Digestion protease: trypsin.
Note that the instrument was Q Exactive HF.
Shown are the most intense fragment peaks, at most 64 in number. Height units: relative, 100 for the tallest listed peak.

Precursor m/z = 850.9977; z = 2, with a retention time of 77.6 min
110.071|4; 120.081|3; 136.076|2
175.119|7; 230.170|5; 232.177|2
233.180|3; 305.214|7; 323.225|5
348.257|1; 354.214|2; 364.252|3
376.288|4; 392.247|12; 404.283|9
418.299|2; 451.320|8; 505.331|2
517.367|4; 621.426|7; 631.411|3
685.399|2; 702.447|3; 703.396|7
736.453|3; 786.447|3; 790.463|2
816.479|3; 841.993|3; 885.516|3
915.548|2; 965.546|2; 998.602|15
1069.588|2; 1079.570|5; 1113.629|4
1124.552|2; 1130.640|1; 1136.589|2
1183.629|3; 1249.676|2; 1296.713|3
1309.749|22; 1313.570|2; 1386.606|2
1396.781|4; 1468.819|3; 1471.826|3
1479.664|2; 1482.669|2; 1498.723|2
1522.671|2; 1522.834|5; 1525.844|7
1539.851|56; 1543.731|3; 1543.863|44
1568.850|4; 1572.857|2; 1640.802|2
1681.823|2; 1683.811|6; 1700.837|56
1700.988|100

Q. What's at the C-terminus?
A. R, arginine.

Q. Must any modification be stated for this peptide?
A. Modified: yes (a TMTpro tag on the N-terminus).

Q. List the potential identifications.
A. [TMTpro]-SPVDIVTGGISPVR
Estimated confidence: 0.99

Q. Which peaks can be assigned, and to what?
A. precursor = 1700.99 | y13 = 1309.75 | y10 = 998.60 | b1 = 392.25 | b4 = 703.40 | y1 = 175.12 | intact tag = 305.21 | y11 = 1113.63 | precursor-H2O++ = 841.99 | y8 = 786.45 | y9 = 885.52 | b5 = 816.48 | a1 = 364.25 | b6 = 915.55 | y3-NH3 = 354.21 | y7 = 685.40 | b9 = 1130.64

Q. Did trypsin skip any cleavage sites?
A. Zero missed sites.

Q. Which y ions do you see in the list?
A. y1, y7, y8, y9, y10, y11 and y13.

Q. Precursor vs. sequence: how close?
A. Calculation gives m/z 850.9969, hence an error of +0.9 ppm.